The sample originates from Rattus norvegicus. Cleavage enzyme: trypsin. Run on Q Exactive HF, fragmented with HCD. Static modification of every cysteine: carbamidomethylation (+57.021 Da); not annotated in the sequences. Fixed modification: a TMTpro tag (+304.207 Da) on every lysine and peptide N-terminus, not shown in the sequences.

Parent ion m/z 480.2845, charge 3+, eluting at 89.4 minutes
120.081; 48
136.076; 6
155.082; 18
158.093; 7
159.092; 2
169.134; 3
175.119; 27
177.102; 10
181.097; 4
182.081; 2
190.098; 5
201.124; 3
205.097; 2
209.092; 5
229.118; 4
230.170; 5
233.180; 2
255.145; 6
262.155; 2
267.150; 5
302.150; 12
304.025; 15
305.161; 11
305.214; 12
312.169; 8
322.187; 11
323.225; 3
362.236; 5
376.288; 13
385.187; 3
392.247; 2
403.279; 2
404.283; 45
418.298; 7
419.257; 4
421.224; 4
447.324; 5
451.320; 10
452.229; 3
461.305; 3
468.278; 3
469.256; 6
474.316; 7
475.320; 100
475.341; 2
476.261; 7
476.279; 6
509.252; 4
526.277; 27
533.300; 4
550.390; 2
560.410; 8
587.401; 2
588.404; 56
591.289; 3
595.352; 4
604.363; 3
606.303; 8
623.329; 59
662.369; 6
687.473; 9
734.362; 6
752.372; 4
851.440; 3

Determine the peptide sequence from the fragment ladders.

The precursor ion at m/z 480.2845 carries charge 3+, so its neutral mass is 1437.832 Da.

y fragments, read from the C-terminus, starting with one water and one proton (19.018):
y1 175.119: +156.101 = R
y2 322.187: +147.068 = F
y3 469.256: +147.069 = F
y4 526.277: +57.021 = G
y5 623.329: +97.052 = P
y6 752.372: +129.043 = E
y7 851.440: +99.068 = V
What remains between the final y ion and the whole peptide (MH+)? 587.40 = a stretch that the mass alone does not identify

From a start of one proton (1.007), the b ions read from the N-terminal end:
b1 404.283: +403.276 = V with the terminal +304.21
b2 475.320: +71.037 = A
b3 588.404: +113.084 = L/I
b4 687.473: +99.069 = V

Result: VAIVEPGFFR, 1437.830 Da (calculated). The ladders do not distinguish L from I.

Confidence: 99%
Ion assignments:
475.320 b2
623.329 y5
588.404 b3
120.081 imm(F)
404.283 b1
175.119 y1
526.277 y4
155.082 int. PG
376.288 a1
302.150 int. PGF
305.214 whole tag
305.161 y2-NH3
322.187 y2
177.102 int. GF-CO
687.473 b4
606.303 y5-NH3
312.169 y5^2
560.410 a3
158.093 y1-NH3
734.362 y6-H2O
469.256 y3
447.324 a2
752.372 y6
229.118 int. VE
509.252 y4-NH3
201.124 int. VE-CO
851.440 y7
452.229 y3-NH3
205.097 int. GF